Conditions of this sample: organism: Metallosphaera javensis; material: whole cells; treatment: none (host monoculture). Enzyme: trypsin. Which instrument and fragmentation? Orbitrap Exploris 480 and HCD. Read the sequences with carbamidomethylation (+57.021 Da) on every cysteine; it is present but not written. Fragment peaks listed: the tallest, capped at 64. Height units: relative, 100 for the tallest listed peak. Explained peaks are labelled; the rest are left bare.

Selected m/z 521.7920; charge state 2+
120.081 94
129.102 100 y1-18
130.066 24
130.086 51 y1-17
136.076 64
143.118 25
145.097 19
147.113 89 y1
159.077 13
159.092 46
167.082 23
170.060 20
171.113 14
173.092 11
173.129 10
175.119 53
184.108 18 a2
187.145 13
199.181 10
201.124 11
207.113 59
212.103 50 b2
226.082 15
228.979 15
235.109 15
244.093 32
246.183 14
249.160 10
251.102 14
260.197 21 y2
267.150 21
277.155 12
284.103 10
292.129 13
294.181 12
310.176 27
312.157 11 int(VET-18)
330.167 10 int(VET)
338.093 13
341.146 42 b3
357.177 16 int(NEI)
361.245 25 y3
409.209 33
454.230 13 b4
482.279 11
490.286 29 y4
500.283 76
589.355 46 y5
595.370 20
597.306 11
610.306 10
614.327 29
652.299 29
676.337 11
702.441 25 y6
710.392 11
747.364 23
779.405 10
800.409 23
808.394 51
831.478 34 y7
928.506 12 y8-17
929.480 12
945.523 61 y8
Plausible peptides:
- PNEIVETIK, 99%
Molecular formula: C46H79N11O16 | Mass error: -1.1 ppm | Backbone bonds with an ion: 8 of 8 | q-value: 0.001 | Measured neutral mass: 1041.569 Da | Cleavage: one end was not made by the enzyme | Residues the ladder does not order: none